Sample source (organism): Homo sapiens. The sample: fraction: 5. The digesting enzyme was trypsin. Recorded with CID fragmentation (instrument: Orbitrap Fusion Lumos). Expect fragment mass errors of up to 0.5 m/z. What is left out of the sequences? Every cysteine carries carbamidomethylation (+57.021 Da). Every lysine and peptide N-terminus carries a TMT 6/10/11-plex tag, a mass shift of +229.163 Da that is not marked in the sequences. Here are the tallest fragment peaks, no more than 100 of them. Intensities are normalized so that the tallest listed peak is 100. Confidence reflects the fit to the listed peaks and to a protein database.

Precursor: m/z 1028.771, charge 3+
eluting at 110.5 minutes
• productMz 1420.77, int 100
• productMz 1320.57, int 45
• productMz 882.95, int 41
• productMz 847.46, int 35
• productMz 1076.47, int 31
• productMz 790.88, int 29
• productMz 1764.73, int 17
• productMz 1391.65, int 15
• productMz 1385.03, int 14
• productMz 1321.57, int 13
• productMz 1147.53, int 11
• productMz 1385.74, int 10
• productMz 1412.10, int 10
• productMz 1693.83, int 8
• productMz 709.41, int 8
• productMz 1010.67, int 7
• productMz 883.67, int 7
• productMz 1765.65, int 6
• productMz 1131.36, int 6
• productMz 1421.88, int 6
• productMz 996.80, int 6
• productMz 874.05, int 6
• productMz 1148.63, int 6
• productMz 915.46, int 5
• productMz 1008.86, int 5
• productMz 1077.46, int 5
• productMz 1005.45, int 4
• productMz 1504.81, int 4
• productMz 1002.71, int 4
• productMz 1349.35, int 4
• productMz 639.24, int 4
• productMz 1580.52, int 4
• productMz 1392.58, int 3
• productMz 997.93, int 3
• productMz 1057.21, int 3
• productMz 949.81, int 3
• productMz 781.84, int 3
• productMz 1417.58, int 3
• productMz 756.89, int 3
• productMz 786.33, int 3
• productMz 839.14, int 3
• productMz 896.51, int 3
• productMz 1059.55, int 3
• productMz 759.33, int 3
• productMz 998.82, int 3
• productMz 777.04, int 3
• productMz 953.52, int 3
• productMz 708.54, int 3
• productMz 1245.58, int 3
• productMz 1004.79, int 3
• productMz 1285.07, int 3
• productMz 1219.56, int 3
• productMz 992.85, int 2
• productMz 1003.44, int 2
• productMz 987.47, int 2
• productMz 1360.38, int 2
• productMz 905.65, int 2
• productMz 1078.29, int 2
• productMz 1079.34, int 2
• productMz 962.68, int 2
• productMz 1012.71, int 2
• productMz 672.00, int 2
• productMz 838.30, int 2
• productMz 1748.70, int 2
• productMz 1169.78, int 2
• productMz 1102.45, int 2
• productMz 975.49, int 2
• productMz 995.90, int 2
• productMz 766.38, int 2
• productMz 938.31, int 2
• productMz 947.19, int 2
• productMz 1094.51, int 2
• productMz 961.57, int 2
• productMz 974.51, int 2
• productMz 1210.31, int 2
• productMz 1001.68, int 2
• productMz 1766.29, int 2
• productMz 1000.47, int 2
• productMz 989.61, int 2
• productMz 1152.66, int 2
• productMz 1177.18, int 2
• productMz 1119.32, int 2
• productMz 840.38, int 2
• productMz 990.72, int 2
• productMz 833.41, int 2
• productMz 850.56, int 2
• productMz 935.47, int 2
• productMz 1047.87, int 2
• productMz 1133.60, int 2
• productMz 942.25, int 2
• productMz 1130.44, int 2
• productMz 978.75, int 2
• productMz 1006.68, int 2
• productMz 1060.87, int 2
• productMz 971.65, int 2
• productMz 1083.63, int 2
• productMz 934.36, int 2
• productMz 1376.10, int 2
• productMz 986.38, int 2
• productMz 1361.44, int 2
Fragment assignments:
1420.77: b24++
1320.57: y12
882.95: b14++
847.46: b13++
1076.47: y10-H2O or y21-H2O++
790.88: b12++
1764.73: b14
1391.65: y13
1385.03: b23++
1321.57: y12 M+1
1693.83: b13
1765.65: b14 M+1
915.46: b5
1504.81: y14
639.24: b3
1392.58: y13 M+1
1417.58: b11
786.33: b4
1245.58: b9
1285.07: b21++
1219.56: b20++
995.90: b16++
1094.51: y10
Putative IDs:
* DMYM(ox)ESEGGDGYLAPENGYLMEAAPE	medium
* DM(ox)YMESEGGDGYLAPENGYLMEAAPE	very low
Localization is not certain.
From protein: U1 small nuclear ribonucleoprotein 70 kDa (SNRNP70, P08621) | Location: 412-437 | Protein's organism: Homo sapiens